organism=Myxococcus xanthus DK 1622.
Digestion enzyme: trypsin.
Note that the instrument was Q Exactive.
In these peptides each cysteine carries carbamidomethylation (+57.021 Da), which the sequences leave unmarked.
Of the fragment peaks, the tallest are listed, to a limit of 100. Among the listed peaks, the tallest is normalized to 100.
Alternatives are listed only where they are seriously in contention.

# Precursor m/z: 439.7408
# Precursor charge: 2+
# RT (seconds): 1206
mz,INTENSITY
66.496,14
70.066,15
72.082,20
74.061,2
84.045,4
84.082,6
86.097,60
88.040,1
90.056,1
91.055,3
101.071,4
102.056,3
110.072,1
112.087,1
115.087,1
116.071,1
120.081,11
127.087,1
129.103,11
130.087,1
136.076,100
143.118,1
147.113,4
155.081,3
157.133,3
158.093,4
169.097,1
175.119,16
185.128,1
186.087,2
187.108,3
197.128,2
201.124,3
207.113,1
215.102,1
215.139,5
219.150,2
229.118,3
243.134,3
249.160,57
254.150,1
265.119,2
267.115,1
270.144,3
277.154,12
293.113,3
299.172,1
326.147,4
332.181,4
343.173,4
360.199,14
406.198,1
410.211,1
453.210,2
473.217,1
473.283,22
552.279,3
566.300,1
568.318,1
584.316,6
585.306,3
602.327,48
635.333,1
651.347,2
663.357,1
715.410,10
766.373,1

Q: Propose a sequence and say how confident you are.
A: YLELGQR (almost certain)

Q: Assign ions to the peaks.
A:
175.12  y1
360.20  y3
473.28  y4
602.33  y5
715.41  y6
277.15  b2
406.20  b3
158.09  y1-NH3
343.17  y3-NH3
584.32  y5-H2O
249.16  a2
186.09  GQ internal
215.14  LE-CO internal
243.13  LE internal
299.17  LGQ internal
84.05  imm(E-H2O)
86.10  imm(L/I)
101.07  imm(Q)
102.06  imm(E)
112.09  imm(R-NH3)
136.08  imm(Y)

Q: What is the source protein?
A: Lipoprotein (MXAN_3957, Q1D5D6), residues 139 to 145.

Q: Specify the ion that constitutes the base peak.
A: What appears at m/z 136.076 is imm(Y), namely the immonium ion of tyrosine.

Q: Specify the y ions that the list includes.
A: y1, y3, y4, y5 and y6.